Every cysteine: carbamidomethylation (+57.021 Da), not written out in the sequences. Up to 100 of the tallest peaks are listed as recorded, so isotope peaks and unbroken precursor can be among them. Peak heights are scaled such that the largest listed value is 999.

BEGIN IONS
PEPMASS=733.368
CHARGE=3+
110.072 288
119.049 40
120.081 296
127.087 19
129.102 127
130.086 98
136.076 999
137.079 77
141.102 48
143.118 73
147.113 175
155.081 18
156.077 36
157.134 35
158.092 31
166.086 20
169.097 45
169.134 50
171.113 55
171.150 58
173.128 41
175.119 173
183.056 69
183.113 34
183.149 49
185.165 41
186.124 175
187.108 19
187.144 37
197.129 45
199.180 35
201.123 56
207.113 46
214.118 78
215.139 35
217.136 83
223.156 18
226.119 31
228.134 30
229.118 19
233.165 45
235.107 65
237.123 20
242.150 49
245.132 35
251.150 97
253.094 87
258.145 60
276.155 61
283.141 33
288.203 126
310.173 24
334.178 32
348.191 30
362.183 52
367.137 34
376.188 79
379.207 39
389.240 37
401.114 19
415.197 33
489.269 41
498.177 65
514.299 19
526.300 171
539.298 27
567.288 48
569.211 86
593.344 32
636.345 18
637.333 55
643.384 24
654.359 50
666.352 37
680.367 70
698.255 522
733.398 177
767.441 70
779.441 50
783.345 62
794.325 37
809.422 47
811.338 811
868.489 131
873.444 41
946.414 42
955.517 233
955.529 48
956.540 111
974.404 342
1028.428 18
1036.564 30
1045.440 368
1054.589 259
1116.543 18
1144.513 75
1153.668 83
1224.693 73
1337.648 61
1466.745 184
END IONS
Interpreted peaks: 136.08 imm(Y), 811.34 b7, 698.26 b6, 1045.44 b9, 974.40 b8, 110.07 imm(H), 1054.59 y9, 955.52 y8, 147.11 y1, 526.30 y4, 868.49 y7, 129.10 y1-H2O, 130.09 y1-NH3, 251.15 internal HL, 253.09 b2, 569.21 b5, 1153.67 y10, 137.08 imm(Y) M+1, 1144.51 b10, 143.12 internal AV-CO, 1224.69 y11, 767.44 y6, 498.18 b4, 235.11 internal YA, 783.35 a7, 276.16 y2, 258.15 y2-H2O, 171.11 internal AV, 637.33 y5-NH3, 654.36 y5, 242.15 internal LQ, 207.11 internal YA-CO, 169.10 internal VS-H2O, 197.13 internal TL-H2O, 946.41 a8, 379.21 internal LQH, 389.24 y3, 187.14 internal TL-CO, 215.14 internal TL, 367.14 b3, 334.18 internal YAV, 348.19 internal LYA, 187.11 internal VS, 223.16 internal HL-CO, 636.35 y5-H2O
Peptide: HDNMAELYAVVSTLQHLEK
Est. probability: 99%
Modified residues: none; Formula: C96H152N26O31S; Monoisotopic mass: 2197.0838 Da; Explained intensity: 66%; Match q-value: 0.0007; Observed mass: 2197.082 Da

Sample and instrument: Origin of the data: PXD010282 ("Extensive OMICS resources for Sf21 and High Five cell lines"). Organisms in this study: Spodoptera frugiperda and Trichoplusia ni. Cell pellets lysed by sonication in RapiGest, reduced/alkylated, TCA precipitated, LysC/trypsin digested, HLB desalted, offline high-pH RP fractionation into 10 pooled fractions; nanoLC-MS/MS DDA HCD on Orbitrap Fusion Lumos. Conditions of this sample: strain: Sf21; material: cells; extract: tryptic peptides, high pH reversed-phase prefractionated; method: MaxQuant Andromeda peak list, HCD FTMS. Enzyme used for proteolysis: trypsin. These are deconvoluted peaks, so an ion of higher charge, the precursor included, can appear at its 1+ m/z.